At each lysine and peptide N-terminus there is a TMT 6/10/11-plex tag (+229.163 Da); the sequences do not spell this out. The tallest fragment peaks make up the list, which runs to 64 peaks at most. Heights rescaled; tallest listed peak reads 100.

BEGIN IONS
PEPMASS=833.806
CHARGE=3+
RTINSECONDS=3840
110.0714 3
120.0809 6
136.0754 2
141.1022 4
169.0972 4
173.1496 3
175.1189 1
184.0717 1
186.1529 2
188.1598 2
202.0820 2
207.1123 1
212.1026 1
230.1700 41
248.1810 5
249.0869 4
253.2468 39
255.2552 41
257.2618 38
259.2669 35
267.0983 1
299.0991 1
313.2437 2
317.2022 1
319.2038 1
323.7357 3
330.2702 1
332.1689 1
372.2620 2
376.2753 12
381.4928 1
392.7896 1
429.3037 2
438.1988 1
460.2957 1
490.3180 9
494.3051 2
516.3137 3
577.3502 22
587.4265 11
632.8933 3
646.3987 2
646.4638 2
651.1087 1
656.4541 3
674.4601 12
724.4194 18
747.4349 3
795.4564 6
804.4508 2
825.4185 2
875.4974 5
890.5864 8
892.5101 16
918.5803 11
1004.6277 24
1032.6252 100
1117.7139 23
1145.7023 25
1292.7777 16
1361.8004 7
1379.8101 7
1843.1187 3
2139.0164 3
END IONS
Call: KSPFNIFSNNPAFSNK - 0.99
Modifications: only the fixed ones | Formula: C107[13C]12H182N25[15N]3O30 | Theoretical neutral mass: 2498.3890 Da | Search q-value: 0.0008 | Protein: p54 protein (p54, O49927) | Location: 288-303 | Observed mass: 2498.396 Da | Peptide ends: one end was not made by the enzyme | Residues the ladder does not order: P3-F4
Peak assignments:
376.2753  y1
490.3180  y2
577.3502  y3
724.4194  y4
795.4564  y5
892.5101  y6
587.4265  b1
674.4601  b2
918.5803  b4
1032.6252  b5
1145.7023  b6
1292.7777  b7
1379.8101  b8
747.4349  b9++
804.4508  b10++
656.4541  b2-H2O
1361.8004  b8-H2O
646.4638  a2
890.5864  a4
1004.6277  a5
1117.7139  a6
141.1022  PA-CO internal
169.0972  PA internal
184.0717  SN-H2O internal
202.0820  SN internal
212.1026  NP internal
120.0809  imm. F
230.1700  intact tag

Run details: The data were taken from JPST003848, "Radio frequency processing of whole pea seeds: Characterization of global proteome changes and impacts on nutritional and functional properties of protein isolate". Sample organism: Lathyrus oleraceus subsp. oleraceus. Recorded for this sample: material: seed protein isolate. The proteins were cleaved with trypsin. Source instrument: Q Exactive.